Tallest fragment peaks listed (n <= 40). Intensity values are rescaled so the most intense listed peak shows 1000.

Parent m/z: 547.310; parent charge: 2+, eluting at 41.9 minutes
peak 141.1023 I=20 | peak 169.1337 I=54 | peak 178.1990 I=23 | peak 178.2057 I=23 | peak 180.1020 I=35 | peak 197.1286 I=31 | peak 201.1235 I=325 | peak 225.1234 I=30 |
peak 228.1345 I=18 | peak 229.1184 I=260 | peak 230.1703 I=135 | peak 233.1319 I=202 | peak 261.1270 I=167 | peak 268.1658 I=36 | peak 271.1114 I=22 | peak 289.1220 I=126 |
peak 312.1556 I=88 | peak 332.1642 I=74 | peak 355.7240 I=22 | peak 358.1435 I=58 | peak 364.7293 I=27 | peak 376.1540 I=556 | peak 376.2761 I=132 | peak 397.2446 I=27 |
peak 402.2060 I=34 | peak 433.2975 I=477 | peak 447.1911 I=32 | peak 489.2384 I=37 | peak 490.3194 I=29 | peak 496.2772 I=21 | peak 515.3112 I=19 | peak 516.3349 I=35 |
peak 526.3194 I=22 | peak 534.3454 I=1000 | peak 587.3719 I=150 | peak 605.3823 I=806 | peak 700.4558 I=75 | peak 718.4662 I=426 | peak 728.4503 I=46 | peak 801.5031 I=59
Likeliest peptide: DIM[Oxidation]LATGK[TMT6plex] [99%]
Modifications: oxidation on M3 and a TMT 6/10/11-plex tag on K8
Formula: C44[13C]4H85N10[15N]O15S
Monoisotopic mass: 1092.6052 Da
Share of listed intensity explained: 89%
Source protein: Fatty acid synthase (Fasn, P19096)
Residues: 1568-1575
Organism: Mus musculus
Observed mass: 1092.605 Da
Order not fixed by the main ion series: D1-I2
Annotated peaks: 201.1235 a_2; 229.1184 b_2; 230.1703 whole tag; 233.1319 internal IM[Oxidation]-CO; 261.1270 internal IM[Oxidation]; 312.1556 b_3-CH4SO; 332.1642 internal M[Oxidation]LA; 358.1435 b_3-H2O; 376.1540 b_3; 376.2761 y_1; 433.2975 y_2; 489.2384 b_4; 496.2772 b_5-CH4SO; 515.3112 precursor-CH4SO++; 516.3349 y_3-H2O; 534.3454 y_3; 587.3719 y_4-H2O; 605.3823 y_4; 700.4558 y_5-H2O; 718.4662 y_5; 801.5031 y_6-CH4SO

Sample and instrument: Material from Mus musculus was analysed. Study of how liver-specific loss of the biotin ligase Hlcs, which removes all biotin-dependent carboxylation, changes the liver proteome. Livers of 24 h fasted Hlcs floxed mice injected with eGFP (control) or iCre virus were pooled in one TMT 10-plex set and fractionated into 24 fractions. The sample: run type: fraction series; material: liver; genotype: Hlcs floxed; time: 24 h fasted; tmt mix: eGFP-injected control and iCre-injected Hlcs liver knockout; fraction: 20. enzyme=trypsin. The instrument was Orbitrap Fusion Lumos, and the fragmentation method was HCD.